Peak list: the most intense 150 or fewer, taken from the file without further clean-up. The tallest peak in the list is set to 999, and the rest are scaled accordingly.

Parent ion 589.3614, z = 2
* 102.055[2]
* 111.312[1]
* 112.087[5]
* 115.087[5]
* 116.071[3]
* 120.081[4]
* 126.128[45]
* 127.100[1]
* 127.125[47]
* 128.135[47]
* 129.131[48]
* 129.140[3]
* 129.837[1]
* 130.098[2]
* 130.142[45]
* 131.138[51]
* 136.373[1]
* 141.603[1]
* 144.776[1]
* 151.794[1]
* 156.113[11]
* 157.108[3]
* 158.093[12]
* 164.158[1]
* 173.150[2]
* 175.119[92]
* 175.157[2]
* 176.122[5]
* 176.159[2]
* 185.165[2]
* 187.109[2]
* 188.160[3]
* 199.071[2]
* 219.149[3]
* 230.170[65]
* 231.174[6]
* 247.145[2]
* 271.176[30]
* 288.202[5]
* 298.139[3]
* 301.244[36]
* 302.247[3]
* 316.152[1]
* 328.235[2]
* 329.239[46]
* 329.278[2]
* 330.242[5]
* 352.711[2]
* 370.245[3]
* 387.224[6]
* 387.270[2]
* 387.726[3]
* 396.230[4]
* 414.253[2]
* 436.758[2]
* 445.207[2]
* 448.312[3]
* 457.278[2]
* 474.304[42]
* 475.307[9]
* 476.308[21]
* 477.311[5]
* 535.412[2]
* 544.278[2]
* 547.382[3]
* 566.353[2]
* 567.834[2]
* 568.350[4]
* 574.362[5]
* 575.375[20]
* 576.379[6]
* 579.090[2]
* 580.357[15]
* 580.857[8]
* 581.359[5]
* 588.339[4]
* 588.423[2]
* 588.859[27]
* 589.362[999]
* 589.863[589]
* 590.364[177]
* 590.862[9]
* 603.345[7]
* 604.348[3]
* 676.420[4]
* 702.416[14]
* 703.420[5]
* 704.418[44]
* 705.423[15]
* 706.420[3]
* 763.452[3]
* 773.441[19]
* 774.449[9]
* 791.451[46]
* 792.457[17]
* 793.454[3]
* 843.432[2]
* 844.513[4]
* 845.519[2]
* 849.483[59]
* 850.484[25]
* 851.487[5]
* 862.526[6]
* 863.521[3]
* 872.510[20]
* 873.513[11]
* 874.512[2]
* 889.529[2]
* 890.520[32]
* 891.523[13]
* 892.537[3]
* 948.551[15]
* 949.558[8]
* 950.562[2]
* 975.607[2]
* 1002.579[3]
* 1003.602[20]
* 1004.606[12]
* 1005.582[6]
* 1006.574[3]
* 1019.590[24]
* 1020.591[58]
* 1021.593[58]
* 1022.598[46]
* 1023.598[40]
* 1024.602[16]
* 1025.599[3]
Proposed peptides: {"[+229.1629]-VFVESVLR": "99%"}
Intensity explained: 88% | Backbone bonds with an ion: 7 of 7 | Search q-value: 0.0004 | Measured neutral mass: 1176.708 Da | Residues the ladder does not order: none
Fragment annotation: immonium E at 102.06; immonium R-NH3 at 112.09; immonium F at 120.08; reporter at 126.13; reporter at 127.13; reporter at 128.14; reporter at 129.13; reporter at 129.14; reporter at 130.14; reporter at 131.14; y1-H2O at 157.11; y1-NH3 at 158.09; y1 at 175.12; y1 isotope at 176.12; internal SV at 187.11; internal FV-CO at 219.15; whole tag at 230.17; whole tag isotope at 231.17; internal FV at 247.15; y2-NH3 at 271.18; y2 at 288.20; internal VES-H2O at 298.14; a1 at 301.24; a1 isotope at 302.25; internal VES at 316.15; b1 at 329.24; b1 isotope at 330.24; y3-NH3 at 370.25; y3 at 387.27; a2 at 448.31; y4-NH3 at 457.28; y4 at 474.30; y4 isotope at 475.31; b2 at 476.31; b2 isotope at 477.31; a3 at 547.38; b3 at 575.38; b3 isotope at 576.38; prec-H2O²⁺ at 580.36; prec-H2O²⁺ isotope at 580.86; prec-H2O²⁺ 2nd isotope at 581.36; prec²⁺ at 589.36; prec²⁺ isotope at 589.86; prec²⁺ 2nd isotope at 590.36; prec²⁺ 3rd isotope at 590.86; y5 at 603.35; y5 isotope at 604.35; a4 at 676.42; y6 at 702.42; y6 isotope at 703.42; b4 at 704.42; b4 isotope at 705.42; b4 2nd isotope at 706.42; a5 at 763.45; b5-H2O at 773.44; b5-H2O isotope at 774.45; b5 at 791.45; b5 isotope at 792.46; b5 2nd isotope at 793.45; y7 at 849.48; y7 isotope at 850.48; y7 2nd isotope at 851.49; a6 at 862.53; b6-H2O at 872.51; b6-H2O isotope at 873.51; b6-H2O 2nd isotope at 874.51; b6 at 890.52; b6 isotope at 891.52; a7 at 975.61; b7 at 1003.60; b7 isotope at 1004.61

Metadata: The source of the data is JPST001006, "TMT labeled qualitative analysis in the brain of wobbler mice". In terms of species, the sample is from Mus musculus. Conditions of this sample: material: brain; tmt mix: wobbler and wild type; fraction: 5. Protein cleavage by trypsin. The peptides were measured on Q Exactive.